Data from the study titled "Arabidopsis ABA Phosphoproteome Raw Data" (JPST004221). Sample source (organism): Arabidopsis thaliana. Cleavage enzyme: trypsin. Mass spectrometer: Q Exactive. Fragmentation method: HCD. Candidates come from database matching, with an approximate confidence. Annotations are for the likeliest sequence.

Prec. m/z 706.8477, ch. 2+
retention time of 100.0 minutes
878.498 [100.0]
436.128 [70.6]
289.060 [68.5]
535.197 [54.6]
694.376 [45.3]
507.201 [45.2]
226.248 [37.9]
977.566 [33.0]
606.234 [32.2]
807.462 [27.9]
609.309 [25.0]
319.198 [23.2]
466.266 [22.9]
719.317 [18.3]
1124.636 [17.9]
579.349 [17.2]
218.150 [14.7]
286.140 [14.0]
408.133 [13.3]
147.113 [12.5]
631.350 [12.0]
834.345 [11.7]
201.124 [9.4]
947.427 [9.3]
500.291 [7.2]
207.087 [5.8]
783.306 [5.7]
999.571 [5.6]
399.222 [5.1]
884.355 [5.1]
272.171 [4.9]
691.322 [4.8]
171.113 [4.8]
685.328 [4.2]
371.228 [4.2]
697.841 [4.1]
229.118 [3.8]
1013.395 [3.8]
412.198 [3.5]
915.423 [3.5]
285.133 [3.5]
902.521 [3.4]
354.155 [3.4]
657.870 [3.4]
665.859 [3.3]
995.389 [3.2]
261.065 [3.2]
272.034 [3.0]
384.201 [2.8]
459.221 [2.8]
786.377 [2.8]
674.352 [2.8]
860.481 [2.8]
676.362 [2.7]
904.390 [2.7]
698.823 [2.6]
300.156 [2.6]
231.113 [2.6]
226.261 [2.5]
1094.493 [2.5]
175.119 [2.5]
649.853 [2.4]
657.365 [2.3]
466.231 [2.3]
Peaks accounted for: {"147.113": "y1 +K", "218.150": "y2 +A", "319.198": "y3 +T", "466.266": "y4 +F", "579.349": "y5 +I", "694.376": "y6 +D", "807.462": "y7 +I", "878.498": "y8 +A", "977.566": "y9 +V", "1124.636": "y10 +F", "631.350": "y11++ +H", "289.060": "b2 +C(+47.98)H", "436.128": "b3 +F", "535.197": "b4 +V", "606.234": "b5 +A", "719.317": "b6 +I", "834.345": "b7 +D", "947.427": "b8 +I", "1094.493": "b9 +F", "201.124": "y2-NH3", "676.362": "y6-H2O", "860.481": "y8-H2O", "261.065": "a2", "408.133": "a3", "507.201": "a4", "691.322": "a6", "697.841": "parent-H2O++", "171.113": "internal VA", "229.118": "internal ID", "285.133": "internal HF", "300.156": "internal AID", "384.201": "internal HFV", "399.222": "internal VAID"}
Proposed peptides: {"C(+47.98)HFVAIDIFTAK": "90%"}
Formula: C64H97N15O19S
Precursor error: +0.2 ppm
Bond coverage: 11 of 11
Precursor neutral mass: 1411.681 Da